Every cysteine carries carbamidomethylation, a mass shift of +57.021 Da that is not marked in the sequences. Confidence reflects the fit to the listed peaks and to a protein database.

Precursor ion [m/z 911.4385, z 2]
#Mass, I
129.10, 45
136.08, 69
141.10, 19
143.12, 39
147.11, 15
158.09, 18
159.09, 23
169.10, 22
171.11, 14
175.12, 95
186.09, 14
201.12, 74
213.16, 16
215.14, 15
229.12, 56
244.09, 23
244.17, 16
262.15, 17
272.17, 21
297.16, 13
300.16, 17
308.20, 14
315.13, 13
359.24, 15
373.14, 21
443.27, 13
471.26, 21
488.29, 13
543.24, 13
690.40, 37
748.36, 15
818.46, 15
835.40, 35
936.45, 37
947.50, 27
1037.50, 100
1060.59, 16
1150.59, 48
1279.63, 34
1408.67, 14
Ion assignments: 158.09 (y1-NH3), 175.12 (y1), 186.09 (AN internal), 201.12 (a2), 215.14 (IT internal), 229.12 (b2), 244.09 (NE internal), 300.16 (b3), 315.13 (ANE internal), 359.24 (y3), 373.14 (NEE internal), 471.26 (y4-NH3), 488.29 (y4), 543.24 (b5), 748.36 (y6), 835.40 (y7), 936.45 (y8), 1037.50 (y9), 1150.59 (y10), 1279.63 (y11), 1408.67 (y12)
Proposed peptide: DLANEEITTSMEEALR
Reliability: 99%
Other contenders: nothing close
Mods: none
Bonds covered: 12 of 15
Order taken from the database: D1-L2, M11-E12, A14-L15

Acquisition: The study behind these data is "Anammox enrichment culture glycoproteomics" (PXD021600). The study's record names Candidatus Kuenenia stuttgartensis and Candidatus Brocadia sapporoensis. Experimental condition: material: enrichment culture biomass. The protein sample was treated with trypsin for digestion. Peptides were fragmented with HCD and the spectra were recorded on Q Exactive.